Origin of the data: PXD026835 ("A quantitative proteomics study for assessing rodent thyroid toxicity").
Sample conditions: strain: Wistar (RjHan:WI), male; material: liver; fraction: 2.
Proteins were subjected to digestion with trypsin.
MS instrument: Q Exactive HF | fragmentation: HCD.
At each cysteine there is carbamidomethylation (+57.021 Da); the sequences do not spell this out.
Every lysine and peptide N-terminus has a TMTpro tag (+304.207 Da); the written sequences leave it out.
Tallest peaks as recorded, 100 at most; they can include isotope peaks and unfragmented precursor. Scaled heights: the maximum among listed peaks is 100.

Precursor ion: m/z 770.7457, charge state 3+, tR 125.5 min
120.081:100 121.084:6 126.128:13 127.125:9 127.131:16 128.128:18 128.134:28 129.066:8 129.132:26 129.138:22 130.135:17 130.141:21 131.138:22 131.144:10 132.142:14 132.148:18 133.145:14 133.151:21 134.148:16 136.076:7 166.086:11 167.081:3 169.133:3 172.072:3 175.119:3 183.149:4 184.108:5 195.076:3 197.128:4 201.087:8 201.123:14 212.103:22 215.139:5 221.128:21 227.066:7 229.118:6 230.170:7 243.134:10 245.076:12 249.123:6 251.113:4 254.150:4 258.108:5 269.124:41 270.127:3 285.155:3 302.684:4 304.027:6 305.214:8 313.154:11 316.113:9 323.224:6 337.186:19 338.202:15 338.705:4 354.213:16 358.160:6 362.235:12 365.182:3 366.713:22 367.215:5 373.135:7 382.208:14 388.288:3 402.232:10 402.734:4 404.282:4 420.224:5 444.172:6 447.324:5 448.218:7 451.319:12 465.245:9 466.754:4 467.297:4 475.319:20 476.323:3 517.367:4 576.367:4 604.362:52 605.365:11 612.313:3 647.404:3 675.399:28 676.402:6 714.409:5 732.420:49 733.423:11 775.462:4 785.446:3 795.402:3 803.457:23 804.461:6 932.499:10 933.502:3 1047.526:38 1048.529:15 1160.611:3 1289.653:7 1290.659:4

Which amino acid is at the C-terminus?
Phenylalanine, i.e. F.

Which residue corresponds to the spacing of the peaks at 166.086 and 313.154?
The two peaks differ by 147.068; this matches phenylalanine (F), residue mass 147.068.

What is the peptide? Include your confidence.
- GIEAGAEDLEILPNGLTFF 99%

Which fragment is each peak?
120.081 = immonium F | 121.084 = immonium F isotope | 126.128 = reporter ion | 127.125 = reporter ion | 127.131 = reporter ion | 128.128 = reporter ion | 128.134 = reporter ion | 129.066 = AG internal | 129.132 = reporter ion | 129.138 = reporter ion | 130.135 = reporter ion | 130.141 = reporter ion | 131.138 = reporter ion | 131.144 = reporter ion | 132.142 = reporter ion | 132.148 = reporter ion | 133.145 = reporter ion | 133.151 = reporter ion | 134.148 = reporter ion | 166.086 = y1 | 172.072 = NG internal | 184.108 = PN-CO internal | 197.128 = LT-H2O internal | 201.087 = EA internal | 201.123 = DL-CO internal | 212.103 = PN internal | 215.139 = LT internal | 221.128 = TF-CO internal | 227.066 = ED-H2O internal | 229.118 = DL internal | 243.134 = IE internal | 245.076 = ED internal | 249.123 = TF internal | 258.108 = EAG internal | 269.124 = PNG internal | 270.127 = PNG internal isotope | 285.155 = NGL internal | 305.214 = whole tag | 313.154 = y2 | 316.113 = AED internal | 358.160 = EDL internal | 362.235 = b1 | 373.135 = GAED internal | 382.208 = LPNG internal | 447.324 = a2 | 475.319 = b2 | 476.323 = b2 isotope | 576.367 = a3 | 604.362 = b3 | 605.365 = b3 isotope | 647.404 = a4 | 675.399 = b4 | 676.402 = b4 isotope | 714.409 = b5-H2O | 732.420 = b5 | 733.423 = b5 isotope | 775.462 = a6 | 785.446 = b6-H2O | 795.402 = y7 | 803.457 = b6 | 804.461 = b6 isotope | 932.499 = b7 | 933.502 = b7 isotope | 1047.526 = b8 | 1048.529 = b8 isotope | 1160.611 = b9 | 1289.653 = b10 | 1290.659 = b10 isotope

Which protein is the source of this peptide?
Serum paraoxonase/arylesterase 1 (Pon1, P55159), residues 47 to 65.

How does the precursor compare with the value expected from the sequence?
The calculated m/z is 770.7445, so the error is +1.6 ppm.

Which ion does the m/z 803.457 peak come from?
The signal at m/z 803.457 corresponds to b6, namely the first 6 residues (GIEAGA), charge 1+.

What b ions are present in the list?
b1, b2, b3, b4, b5, b6, b7, b8, b9 and b10.